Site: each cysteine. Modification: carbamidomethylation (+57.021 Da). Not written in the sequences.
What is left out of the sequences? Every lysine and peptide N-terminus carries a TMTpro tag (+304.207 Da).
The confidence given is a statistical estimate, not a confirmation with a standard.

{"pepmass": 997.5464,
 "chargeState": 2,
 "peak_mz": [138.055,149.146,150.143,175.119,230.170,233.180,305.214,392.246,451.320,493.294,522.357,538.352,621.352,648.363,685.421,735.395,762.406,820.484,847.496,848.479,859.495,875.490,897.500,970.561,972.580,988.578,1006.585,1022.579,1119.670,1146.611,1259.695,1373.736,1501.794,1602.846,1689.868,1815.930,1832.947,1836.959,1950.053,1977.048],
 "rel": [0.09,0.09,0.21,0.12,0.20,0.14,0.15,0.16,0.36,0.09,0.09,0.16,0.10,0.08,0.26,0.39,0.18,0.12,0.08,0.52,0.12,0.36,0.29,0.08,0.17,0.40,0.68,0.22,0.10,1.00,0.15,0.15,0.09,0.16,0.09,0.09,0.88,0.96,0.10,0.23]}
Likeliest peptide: STQNLPSTSAAAALTTR
Confidence: probable
Could also be: n/a
Modifications: only the fixed ones; Formula: C77[13C]7H145N23[15N]2O30; Precursor mass error: +0.9 ppm; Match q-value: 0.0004; Protein: Centrosomal protein of 41 kDa (CEP41, A0A9F5N3U5); Observed mass: 1993.078 Da
Fragment assignments: 175.119 [y1] | 305.214 [intact tag] | 392.246 [b1] | 493.294 [b2] | 621.352 [b3] | 735.395 [b4] | 820.484 [a5] | 848.479 [b5] | 1146.611 [y12] | 1259.695 [y13] | 1373.736 [y14] | 1501.794 [y15] | 1602.846 [y16]

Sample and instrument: The sample originates from Python bivittatus. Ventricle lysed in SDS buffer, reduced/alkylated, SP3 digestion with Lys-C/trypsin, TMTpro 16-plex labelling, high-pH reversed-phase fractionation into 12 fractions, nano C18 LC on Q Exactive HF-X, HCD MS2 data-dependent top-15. Enzyme: trypsin. Instrument: Q Exactive HF-X. These are deconvoluted peaks, so an ion of higher charge, the precursor included, can appear at its 1+ m/z.